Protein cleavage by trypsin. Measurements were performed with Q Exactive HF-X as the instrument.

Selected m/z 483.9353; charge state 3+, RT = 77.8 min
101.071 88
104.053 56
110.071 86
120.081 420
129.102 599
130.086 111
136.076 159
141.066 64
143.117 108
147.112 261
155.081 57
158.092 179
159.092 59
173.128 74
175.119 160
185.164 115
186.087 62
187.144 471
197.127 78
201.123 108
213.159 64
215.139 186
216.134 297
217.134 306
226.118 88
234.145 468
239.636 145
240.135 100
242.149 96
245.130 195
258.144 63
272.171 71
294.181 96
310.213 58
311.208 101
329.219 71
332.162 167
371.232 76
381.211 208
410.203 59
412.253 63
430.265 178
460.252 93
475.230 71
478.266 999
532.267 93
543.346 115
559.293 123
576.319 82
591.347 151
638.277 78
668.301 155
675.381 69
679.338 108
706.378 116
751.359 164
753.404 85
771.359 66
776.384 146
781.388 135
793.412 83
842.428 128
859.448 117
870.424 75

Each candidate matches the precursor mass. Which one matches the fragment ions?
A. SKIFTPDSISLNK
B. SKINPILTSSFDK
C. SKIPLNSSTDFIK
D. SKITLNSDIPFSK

D, i.e. SKITLNSDIPFSK.

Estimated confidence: 99%
Fragment assignments: 478.266 -> y_4, 129.102 -> y_1-H2O, 187.144 -> int IT-CO, 234.145 -> y_2, 120.081 -> F immonium, 217.134 -> int PF-CO, 216.134 -> b_2, 147.112 -> y_1, 381.211 -> y_3, 245.130 -> int PF, 215.139 -> int IT, 430.265 -> b_4, 332.162 -> int PFS, 591.347 -> y_5, 776.384 -> y_7-NH3, 239.636 -> y_4^2+, 842.428 -> b_8-NH3, 859.448 -> b_8, 706.378 -> y_6, 543.346 -> b_5, 130.086 -> y_1-NH3, 311.208 -> b_3-H2O, 460.252 -> y_4-H2O, 793.412 -> y_7, 197.127 -> int IT-H2O, 329.219 -> b_3, 412.253 -> b_4-H2O